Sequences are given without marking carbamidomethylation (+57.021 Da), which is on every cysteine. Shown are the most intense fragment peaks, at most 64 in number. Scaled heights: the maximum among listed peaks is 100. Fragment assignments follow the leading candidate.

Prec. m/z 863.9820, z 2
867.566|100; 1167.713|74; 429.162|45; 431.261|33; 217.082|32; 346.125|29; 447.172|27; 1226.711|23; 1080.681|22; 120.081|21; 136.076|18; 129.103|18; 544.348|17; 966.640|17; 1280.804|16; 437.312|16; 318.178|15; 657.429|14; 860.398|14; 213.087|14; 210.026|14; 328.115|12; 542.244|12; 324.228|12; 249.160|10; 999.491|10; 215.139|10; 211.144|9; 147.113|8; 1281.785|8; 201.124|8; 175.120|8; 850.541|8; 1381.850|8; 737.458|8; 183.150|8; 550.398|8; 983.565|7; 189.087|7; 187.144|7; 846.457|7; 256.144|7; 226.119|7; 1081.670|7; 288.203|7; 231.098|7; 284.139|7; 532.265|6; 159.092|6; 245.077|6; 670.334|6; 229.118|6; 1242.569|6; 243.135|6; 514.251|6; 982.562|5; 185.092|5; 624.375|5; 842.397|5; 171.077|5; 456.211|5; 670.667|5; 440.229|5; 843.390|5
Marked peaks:
* 147.113 = y1
* 318.178 = y3
* 431.261 = y4
* 544.348 = y5
* 657.429 = y6
* 867.566 = y8
* 966.640 = y9
* 1080.681 = y10
* 1167.713 = y11
* 1280.804 = y12
* 1381.850 = y13
* 217.082 = b2
* 346.125 = b3
* 447.172 = b4
* 860.398 = b8
* 129.103 = y1-18
* 850.541 = y8-17
* 328.115 = b3-18
* 429.162 = b4-18
* 542.244 = b5-18
* 842.397 = b8-18
* 189.087 = a2
* 183.150 = PI-28 internal
* 187.144 = TI-28 internal
* 201.124 = IS internal
* 211.144 = PI internal
* 213.087 = ET-18 internal
* 215.139 = TI internal
* 231.098 = ET internal
* 245.077 = DE internal
* 324.228 = PIL internal
* 437.312 = PILI internal
* 550.398 = PILIL internal
Potential peptides: {"TDETISNVPILILGNK": "99%"}
Formula: C76H131N19O26 | Calculated mass: 1725.9513 Da | Matched intensity: 71% | Bonds covered: 12 of 15 | Protein: Small COPII coat GTPase SAR1A (SAR1A, Q9NR31) | Position in protein: 120-135 | Precursor neutral mass: 1725.949 Da | Order not shown by the fragments: T1-D2, P9-I10, G14-N15

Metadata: The sample was prepared from Homo sapiens. Sample conditions: material: lung tissue; clinical group: lung adenocarcinoma tumor; method: nanoLC-MS/MS, Q Exactive Plus, data-dependent, label-free. Fragmentation type: HCD.